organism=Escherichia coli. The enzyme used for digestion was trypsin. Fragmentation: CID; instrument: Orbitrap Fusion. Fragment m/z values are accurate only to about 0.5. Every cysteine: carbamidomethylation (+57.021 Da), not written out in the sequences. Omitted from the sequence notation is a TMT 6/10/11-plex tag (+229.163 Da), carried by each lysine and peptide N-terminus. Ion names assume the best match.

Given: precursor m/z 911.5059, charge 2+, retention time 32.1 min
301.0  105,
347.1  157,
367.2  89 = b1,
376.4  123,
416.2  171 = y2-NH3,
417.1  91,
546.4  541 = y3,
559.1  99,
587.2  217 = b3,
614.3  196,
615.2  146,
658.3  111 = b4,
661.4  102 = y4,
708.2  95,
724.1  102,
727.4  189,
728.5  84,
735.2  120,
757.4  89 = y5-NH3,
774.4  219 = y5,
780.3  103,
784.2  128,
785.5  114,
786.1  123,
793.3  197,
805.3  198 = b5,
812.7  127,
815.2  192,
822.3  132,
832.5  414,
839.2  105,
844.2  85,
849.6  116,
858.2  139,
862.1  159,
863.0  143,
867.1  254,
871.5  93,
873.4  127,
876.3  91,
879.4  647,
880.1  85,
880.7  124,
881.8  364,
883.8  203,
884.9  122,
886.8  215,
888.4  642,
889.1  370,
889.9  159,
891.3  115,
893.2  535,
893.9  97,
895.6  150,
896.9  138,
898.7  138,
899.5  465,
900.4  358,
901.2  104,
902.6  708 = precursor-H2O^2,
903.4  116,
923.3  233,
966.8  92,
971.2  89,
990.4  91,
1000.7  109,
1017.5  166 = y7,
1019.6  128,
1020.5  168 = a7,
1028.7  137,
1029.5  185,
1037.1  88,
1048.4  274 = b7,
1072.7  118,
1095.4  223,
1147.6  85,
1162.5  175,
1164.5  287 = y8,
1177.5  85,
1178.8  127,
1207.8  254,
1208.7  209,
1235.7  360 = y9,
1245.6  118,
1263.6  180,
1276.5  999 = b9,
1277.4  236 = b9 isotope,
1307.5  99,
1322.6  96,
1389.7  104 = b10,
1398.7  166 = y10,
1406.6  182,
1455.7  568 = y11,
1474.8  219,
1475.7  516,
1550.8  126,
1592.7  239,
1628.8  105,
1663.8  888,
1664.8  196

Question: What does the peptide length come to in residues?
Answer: Residues: 12.

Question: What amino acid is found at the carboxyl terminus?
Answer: Lysine (K).

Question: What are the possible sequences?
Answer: HGYAFNELDLGK
Estimated probability: 0.99

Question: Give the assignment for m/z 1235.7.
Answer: mz=1235.7; ion=y9; description=the last 9 residues (AFNELDLGK), charge 1+

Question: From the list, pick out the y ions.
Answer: y3, y4, y5, y7, y8, y9, y10 and y11.

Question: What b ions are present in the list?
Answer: b1, b3, b4, b5, b7, b9 and b10.

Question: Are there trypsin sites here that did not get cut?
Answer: None.